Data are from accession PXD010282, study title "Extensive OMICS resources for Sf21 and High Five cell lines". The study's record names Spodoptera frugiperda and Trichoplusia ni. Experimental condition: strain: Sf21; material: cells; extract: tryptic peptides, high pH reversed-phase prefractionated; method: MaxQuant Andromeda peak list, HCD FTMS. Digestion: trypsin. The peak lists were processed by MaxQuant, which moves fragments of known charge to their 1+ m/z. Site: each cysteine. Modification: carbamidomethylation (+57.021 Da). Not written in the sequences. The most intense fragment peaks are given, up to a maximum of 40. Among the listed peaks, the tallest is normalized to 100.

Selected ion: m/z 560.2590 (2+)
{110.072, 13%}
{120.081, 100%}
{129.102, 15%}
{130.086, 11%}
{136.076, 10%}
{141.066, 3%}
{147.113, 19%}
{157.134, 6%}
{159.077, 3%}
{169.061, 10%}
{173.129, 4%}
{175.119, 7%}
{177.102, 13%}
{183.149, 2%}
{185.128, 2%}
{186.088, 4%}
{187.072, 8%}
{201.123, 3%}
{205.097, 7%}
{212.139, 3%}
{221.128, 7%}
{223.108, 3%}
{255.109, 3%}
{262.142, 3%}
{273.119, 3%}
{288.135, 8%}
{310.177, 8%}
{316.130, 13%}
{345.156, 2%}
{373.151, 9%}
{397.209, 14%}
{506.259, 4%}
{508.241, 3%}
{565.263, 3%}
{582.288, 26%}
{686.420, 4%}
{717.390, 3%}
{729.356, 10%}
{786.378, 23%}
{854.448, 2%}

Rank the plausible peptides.
EGFGFGQSYK - high

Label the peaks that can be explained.
120.081 Imm-F; 582.288 y5; 786.378 y7; 147.113 y1; 129.102 y1-H2O; 397.209 y3; 316.130 b3-H2O; 177.102 internal GF-CO; 130.086 y1-NH3; 136.076 Imm-Y; 729.356 y6; 169.061 b2-H2O; 373.151 b4-H2O; 310.177 y2; 187.072 b2; 205.097 internal GF; 186.088 internal GQ; 273.119 internal GQS; 159.077 a2; 255.109 internal GQS-H2O; 508.241 y4-NH3; 565.263 y5-NH3

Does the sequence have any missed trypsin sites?
None were missed.

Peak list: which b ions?
b2.

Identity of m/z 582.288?
That peak, m/z 582.288, is y5: the last 5 residues (GQSYK), charge 1+.

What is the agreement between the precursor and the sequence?
Referenced to the computed m/z of 560.2589, the error is +0.2 ppm.